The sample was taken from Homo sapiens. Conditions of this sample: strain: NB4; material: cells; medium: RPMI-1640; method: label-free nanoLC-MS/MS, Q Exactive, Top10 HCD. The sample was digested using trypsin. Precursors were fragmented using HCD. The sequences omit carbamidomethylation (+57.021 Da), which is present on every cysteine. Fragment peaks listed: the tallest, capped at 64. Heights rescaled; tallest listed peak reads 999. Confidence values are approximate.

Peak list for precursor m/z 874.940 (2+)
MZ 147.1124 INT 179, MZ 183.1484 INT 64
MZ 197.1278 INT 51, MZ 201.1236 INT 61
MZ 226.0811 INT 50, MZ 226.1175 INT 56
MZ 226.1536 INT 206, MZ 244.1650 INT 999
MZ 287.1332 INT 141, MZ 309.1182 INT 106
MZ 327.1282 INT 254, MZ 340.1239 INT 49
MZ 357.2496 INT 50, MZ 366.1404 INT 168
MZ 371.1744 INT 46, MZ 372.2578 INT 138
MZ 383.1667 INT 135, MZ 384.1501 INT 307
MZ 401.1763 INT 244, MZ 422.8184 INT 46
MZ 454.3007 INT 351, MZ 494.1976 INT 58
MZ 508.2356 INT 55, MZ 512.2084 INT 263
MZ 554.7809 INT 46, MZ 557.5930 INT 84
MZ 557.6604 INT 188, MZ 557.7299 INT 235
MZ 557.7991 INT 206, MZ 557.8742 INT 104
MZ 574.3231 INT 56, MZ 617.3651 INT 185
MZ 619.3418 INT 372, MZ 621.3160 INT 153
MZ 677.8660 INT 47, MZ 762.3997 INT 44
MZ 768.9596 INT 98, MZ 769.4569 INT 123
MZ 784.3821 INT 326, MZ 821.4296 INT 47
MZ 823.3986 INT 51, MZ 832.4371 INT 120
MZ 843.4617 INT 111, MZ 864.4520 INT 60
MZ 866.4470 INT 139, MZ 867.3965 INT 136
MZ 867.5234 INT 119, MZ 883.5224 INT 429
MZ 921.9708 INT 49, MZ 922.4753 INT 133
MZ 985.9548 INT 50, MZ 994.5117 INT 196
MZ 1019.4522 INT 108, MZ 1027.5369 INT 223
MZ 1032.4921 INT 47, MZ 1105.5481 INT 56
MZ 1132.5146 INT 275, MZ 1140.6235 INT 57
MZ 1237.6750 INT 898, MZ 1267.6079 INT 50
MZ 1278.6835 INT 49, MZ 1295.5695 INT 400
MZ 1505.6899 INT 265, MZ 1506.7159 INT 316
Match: [-17.0265]-QNTGQPLCHLYPLPK [almost certain]
Modifications: cyclisation to pyroglutamate on the N-terminus
Theoretical neutral mass: 1747.8716 Da
Intensity explained: 60%
Protein match: Acyloxyacyl hydrolase (AOAH, P28039)
Residues: 116-130
Observed mass: 1747.865 Da
Order not shown by the fragments: Q1-N2, C8-L10
Annotated peaks: [(147.1124, "y1"), (244.1650, "y2"), (357.2496, "y3"), (454.3007, "y4"), (617.3651, "y5"), (1027.5369, "y8"), (1140.6235, "y9"), (1237.6750, "y10"), (619.3418, "y10^2+"), (762.3997, "y13^2+"), (226.0811, "b2"), (327.1282, "b3"), (384.1501, "b4"), (512.2084, "b5"), (1132.5146, "b10"), (1295.5695, "b11"), (226.1536, "y2-H2O"), (309.1182, "b3-H2O"), (366.1404, "b4-H2O"), (494.1976, "b5-H2O"), (226.1175, "int. QP"), (287.1332, "int. TGQ"), (371.1744, "int. PLC"), (401.1763, "int. NTGQ"), (508.2356, "int. PLCH"), (621.3160, "int. PLCHL"), (784.3821, "int. PLCHLY")]